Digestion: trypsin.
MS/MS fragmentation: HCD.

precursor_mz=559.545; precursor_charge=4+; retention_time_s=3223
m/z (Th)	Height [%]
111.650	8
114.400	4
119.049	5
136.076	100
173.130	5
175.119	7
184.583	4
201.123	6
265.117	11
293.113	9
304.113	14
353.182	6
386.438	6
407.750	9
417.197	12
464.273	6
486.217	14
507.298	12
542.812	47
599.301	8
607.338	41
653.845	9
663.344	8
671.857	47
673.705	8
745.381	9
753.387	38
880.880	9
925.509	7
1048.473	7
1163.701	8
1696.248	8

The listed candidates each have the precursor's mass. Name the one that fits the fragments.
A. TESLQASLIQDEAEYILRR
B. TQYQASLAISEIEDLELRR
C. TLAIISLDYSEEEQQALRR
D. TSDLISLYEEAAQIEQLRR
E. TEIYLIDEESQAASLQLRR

Candidate D. Tally of matched b and y ions: 1 for A, 1 for B, 1 for C, 9 for D and 1 for E.

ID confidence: 0.99
Annotated peaks: 136.08 Imm-Y | 542.81 y9 2+ | 671.86 y11 2+ | 607.34 y10 2+ | 753.39 y12 2+ | 304.11 b3 | 507.30 y8 2+ | 417.20 b4 | 265.12 int(YE-CO) | 293.11 int(YE) | 407.75 y6 2+ | 599.30 b6-H2O | 663.34 y11-NH3 2+ | 175.12 y1 | 925.51 y7-NH3 | 201.12 int(IS) | 173.13 int(IS-CO)